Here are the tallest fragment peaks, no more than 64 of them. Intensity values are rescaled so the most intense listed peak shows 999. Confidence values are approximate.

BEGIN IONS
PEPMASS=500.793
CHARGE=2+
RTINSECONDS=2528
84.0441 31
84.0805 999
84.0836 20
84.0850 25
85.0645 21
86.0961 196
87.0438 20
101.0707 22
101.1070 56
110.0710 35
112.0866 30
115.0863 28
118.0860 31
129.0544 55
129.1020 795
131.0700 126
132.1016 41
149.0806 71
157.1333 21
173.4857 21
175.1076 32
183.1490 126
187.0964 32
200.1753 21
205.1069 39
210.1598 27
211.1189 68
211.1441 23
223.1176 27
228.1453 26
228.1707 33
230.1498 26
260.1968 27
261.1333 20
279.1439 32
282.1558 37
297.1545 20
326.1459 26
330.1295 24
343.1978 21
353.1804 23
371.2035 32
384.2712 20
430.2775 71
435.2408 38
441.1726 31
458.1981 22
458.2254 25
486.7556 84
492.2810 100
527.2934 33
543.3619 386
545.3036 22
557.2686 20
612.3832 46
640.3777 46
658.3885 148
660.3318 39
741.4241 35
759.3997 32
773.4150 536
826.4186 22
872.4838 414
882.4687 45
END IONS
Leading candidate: KVDDARALL, 99%
Formula: C43H77N13O14
Explained intensity: 57%
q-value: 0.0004
From protein: Leucine-rich PPR motif-containing protein, mitochondrial (LRPPRC, P42704)
Residues: 1266-1274
Organism: Homo sapiens
Observed mass: 999.571 Da
Peak assignments: imm(K-NH3) (84.0805); imm(L/I) (86.0961); a1 (101.1070); imm(R-NH3) (112.0866); y1 (132.1016); a2 (200.1753); b2-H2O (210.1598); b2-NH3 (211.1441); b2 (228.1707); internal VDD (330.1295); b3 (343.1978); b8++ (435.2408); internal DDAR (458.1981); b4 (458.2254); p-NH3++ (492.2810); y5 (543.3619); y6-H2O (640.3777); y6 (658.3885); y7 (773.4150); y8 (872.4838)

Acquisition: Sample species: Homo sapiens. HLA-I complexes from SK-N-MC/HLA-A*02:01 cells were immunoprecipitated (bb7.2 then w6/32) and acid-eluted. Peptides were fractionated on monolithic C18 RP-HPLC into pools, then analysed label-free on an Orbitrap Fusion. Sample conditions: run type: fraction series; strain: SK-N-MC expressing HLA-A*02:01; material: cells; health: Ewing sarcoma; treatment: interferon gamma; dose: 100 IU/mL; time: 24 h; extract: HLA class I peptides (bb7.2 immunoprecipitation); fraction: 7. No digest: the peptides were measured without adding a protease. The mass spectrometer used was Orbitrap Fusion, with HCD as the fragmentation method.